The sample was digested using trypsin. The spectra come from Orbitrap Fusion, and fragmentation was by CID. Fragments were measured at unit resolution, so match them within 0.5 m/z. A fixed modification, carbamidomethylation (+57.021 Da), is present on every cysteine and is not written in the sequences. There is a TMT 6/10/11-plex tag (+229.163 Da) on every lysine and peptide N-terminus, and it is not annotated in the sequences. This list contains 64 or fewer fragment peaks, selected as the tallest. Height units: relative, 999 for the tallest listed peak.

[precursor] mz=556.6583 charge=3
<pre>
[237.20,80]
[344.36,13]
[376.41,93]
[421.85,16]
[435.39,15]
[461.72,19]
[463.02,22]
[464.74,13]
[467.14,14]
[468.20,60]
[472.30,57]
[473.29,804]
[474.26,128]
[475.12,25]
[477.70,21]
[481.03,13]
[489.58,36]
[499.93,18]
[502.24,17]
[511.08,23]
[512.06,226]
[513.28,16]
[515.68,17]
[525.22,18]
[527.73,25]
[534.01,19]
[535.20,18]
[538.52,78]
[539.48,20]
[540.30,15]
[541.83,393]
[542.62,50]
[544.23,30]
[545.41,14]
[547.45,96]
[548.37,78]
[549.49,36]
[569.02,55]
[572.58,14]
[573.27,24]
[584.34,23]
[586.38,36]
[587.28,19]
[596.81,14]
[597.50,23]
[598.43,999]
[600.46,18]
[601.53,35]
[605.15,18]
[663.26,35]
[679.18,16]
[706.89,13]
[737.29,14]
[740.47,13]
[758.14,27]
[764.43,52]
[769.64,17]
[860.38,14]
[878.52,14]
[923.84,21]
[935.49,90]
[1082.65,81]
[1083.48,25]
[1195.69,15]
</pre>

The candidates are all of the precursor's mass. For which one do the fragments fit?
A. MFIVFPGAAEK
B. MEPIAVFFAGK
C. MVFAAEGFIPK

C fits best. For the b and y ions, the match counts are 2 for A, 3 for B and 9 for C.

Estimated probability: 0.99
Fragment assignments: 237.20 is y2^2+; 376.41 is y1; 468.20 is b7^2+; 473.29 is y2; 474.26 is y2 13C; 541.83 is b8^2+; 586.38 is y3; 587.28 is y3 13C; 598.43 is b9^2+; 878.52 is b6; 935.49 is b7; 1082.65 is b8; 1083.48 is b8 13C; 1195.69 is b9